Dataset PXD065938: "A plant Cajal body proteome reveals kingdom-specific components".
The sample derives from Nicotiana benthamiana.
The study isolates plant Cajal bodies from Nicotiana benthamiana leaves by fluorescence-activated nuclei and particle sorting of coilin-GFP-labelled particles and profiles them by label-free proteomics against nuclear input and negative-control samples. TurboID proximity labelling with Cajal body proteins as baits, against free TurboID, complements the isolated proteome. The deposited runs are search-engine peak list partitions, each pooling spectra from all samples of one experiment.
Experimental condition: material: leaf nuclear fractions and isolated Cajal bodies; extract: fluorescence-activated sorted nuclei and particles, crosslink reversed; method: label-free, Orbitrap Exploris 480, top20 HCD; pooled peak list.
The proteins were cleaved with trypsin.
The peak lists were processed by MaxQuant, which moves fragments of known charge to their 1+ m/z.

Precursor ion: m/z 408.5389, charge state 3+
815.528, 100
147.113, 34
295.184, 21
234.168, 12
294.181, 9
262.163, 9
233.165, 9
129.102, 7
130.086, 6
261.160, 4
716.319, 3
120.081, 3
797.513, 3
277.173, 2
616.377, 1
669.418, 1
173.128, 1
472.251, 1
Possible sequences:
  SRDLEDVFSR	0.60
Matched peaks: 472.251 b4, 716.319 b6, 120.081 immonium F